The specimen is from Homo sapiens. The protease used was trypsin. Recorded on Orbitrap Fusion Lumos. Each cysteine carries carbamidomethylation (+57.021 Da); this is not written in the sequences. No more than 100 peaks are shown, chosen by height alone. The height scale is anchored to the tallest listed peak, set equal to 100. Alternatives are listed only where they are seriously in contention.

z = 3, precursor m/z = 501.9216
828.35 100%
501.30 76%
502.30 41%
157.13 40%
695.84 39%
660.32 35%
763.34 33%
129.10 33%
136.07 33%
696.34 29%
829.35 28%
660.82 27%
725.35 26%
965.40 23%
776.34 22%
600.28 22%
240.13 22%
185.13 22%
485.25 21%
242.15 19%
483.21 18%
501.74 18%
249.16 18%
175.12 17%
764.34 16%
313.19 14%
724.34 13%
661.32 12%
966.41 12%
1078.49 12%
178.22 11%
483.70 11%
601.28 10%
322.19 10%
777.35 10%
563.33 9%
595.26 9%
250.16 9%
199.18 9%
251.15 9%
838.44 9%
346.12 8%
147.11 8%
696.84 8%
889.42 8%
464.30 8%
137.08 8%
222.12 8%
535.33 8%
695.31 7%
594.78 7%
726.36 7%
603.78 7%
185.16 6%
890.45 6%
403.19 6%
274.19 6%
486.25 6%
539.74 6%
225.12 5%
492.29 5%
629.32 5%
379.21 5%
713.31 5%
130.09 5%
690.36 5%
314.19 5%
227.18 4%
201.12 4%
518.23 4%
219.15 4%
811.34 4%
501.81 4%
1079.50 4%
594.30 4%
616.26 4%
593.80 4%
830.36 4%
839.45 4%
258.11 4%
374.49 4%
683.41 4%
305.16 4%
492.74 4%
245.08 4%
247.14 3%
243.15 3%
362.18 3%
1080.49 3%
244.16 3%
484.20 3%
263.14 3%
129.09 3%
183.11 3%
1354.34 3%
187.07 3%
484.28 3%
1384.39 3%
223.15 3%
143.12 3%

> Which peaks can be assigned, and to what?
m/z 828.35: y7
m/z 157.13: a2
m/z 695.84: y12²⁺
m/z 660.32: y11²⁺
m/z 696.34: y12²⁺ iso1
m/z 829.35: y7 iso1
m/z 660.82: y11²⁺ iso1
m/z 965.40: y8
m/z 185.13: b2
m/z 483.21: y8²⁺
m/z 313.19: internal ALQ
m/z 661.32: y11²⁺ iso2
m/z 966.41: y8 iso1
m/z 1078.49: y9
m/z 483.70: y8²⁺ iso1
m/z 595.26: y10-NH3²⁺
m/z 346.12: y3
m/z 696.84: y12²⁺ iso2
m/z 695.31: internal PDRNPD
m/z 594.78: y10-H2O²⁺
m/z 603.78: y10²⁺
m/z 539.74: y9²⁺
m/z 492.29: internal LQLH
m/z 379.21: internal QLH
m/z 314.19: internal ALQ iso1
m/z 616.26: y5

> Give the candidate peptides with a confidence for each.
LALQLHPDRNPDD [firm, 99%]

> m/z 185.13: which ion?
Assignment for m/z 185.13: b2, i.e. the first 2 residues (LA), charge 1+.

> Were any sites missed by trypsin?
1 found, after R9.

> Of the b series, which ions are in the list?
b2.